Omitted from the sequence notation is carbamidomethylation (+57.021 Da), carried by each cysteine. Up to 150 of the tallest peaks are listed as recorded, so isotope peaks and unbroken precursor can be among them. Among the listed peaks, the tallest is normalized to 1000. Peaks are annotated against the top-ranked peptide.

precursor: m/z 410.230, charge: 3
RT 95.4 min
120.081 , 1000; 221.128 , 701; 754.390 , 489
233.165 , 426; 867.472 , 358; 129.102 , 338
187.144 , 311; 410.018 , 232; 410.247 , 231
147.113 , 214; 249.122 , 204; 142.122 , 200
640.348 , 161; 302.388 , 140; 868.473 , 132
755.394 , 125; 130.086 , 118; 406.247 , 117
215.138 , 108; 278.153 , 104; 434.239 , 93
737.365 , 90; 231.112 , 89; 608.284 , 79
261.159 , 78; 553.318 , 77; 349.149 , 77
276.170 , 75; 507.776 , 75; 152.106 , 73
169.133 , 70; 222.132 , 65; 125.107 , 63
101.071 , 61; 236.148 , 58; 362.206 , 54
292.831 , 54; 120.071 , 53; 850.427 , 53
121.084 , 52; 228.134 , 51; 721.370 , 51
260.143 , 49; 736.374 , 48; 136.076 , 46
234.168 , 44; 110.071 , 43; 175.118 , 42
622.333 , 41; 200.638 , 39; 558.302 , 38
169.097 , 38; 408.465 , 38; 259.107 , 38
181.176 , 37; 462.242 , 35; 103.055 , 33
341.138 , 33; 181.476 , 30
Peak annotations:
* 147.11 = y1
* 278.15 = y2
* 406.25 = y3
* 553.32 = y4
* 640.35 = y5
* 754.39 = y6
* 867.47 = y7
* 434.24 = y7 2+
* 507.78 = y8 2+
* 558.30 = y9 2+
* 215.14 = b2
* 362.21 = b3
* 129.10 = y1-H2O
* 130.09 = y1-NH3
* 260.14 = y2-H2O
* 622.33 = y5-H2O
* 736.37 = y6-H2O
* 737.37 = y6-NH3
* 187.14 = a2
* 221.13 = int(TF-CO)
* 228.13 = int(LN)
* 231.11 = int(TF-H2O)
* 233.17 = int(FL-CO)
* 249.12 = int(TF)
* 261.16 = int(FL)
* 276.17 = int(FK)
* 349.15 = int(NSF)
* 120.08 = imm(F)
* 121.08 = imm(F) iso1
* 222.13 = int(TF-CO) iso1
* 234.17 = int(FL-CO) iso1
* 755.39 = y6 iso1
* 868.47 = y7 iso1
Putative peptide: LTFLNSFKMK (firm, 99%)
Modified residues: none
Elemental formula: C58H93N13O14S
Share of listed intensity explained: 76%
Backbone bonds with an ion: 9 of 9
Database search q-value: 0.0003
Precursor neutral mass: 1227.668 Da

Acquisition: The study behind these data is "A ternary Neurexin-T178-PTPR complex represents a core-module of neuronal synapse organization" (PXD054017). Species listed for the study: Mus musculus and Rattus norvegicus. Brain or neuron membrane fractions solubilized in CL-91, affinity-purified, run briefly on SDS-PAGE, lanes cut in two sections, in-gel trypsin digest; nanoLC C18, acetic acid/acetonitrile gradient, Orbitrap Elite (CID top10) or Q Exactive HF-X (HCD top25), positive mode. Proteins were subjected to digestion with trypsin. Precursor fragmentation: HCD.